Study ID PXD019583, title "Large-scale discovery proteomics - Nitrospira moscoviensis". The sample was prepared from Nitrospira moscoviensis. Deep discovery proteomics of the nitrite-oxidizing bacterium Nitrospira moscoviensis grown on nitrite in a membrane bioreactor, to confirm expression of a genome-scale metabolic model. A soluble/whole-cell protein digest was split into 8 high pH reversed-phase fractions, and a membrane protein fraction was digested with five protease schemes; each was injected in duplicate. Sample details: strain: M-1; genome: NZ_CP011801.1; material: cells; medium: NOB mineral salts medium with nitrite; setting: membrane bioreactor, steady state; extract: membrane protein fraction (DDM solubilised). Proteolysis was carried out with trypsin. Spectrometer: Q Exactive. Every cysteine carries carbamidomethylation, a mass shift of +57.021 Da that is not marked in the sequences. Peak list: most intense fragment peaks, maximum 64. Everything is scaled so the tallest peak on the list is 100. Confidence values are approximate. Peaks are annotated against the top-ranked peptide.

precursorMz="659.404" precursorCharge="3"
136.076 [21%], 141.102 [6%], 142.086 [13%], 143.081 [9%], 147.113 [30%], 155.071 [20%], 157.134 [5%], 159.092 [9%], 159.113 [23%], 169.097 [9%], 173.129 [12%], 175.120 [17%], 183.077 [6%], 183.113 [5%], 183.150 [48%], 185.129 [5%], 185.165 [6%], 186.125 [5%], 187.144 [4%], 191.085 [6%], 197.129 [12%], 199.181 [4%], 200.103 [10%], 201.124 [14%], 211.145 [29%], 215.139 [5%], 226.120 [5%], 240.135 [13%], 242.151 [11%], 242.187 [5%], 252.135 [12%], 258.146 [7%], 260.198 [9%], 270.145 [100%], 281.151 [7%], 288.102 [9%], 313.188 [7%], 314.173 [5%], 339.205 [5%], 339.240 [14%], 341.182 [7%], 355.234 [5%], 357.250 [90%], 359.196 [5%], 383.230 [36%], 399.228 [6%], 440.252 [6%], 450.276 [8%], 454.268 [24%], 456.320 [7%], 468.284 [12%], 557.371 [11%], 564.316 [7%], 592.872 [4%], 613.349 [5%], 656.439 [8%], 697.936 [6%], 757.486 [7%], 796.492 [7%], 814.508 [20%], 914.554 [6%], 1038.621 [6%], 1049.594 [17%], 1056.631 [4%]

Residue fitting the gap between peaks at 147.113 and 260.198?
The distance between the peaks is 113.085, which fits the residue mass of leucine or isoleucine (L/I), 113.084.

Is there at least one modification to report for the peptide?
Yes. To be listed: formylation on the N-terminus.

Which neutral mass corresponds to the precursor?
1975.190 Da, where the mass equals 3 times (m/z − 1.00728).

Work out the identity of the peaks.
270.145 -> b2 | 357.250 -> y3 | 183.150 -> int. PI-CO | 383.230 -> b3 | 147.113 -> y1 | 211.145 -> int. PI | 454.268 -> b4 | 814.508 -> y8 | 1049.594 -> b9 | 339.240 -> y3-H2O | 201.124 -> int. TV | 240.135 -> int. KE-H2O | 142.086 -> b1 | 252.135 -> b2-H2O | 197.129 -> int. VP | 173.129 -> int. TV-CO | 468.284 -> int. PIKE | 242.151 -> a2 | 557.371 -> y5 | 200.103 -> int. AQ | 260.198 -> y2 | 656.439 -> y6 | 796.492 -> y8-H2O | 456.320 -> y4 | 564.316 -> b5-H2O | 258.146 -> int. KE | 313.188 -> int. QLA | 757.486 -> y7 | 1038.621 -> y10-H2O | 697.936 -> y13(2+) | 355.234 -> a3 | 242.187 -> y2-H2O | 359.196 -> int. GTVT | 157.134 -> int. LA-CO | 226.120 -> int. QP | 339.205 -> int. QPI | 183.113 -> int. TV-H2O | 185.129 -> int. LA | 592.872 -> y11(2+) | 1056.631 -> y10

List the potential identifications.
1) (fo)-IQLAQPIKELGTVTVPIK	highly likely

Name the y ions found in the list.
y1, y2, y3, y4, y5, y6, y7, y8, y10, y11 and y13.

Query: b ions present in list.
b1, b2, b3, b4 and b9.

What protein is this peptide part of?
Large ribosomal subunit protein bL9 (rplI, A0A0K2G6G8), residues 114 to 131.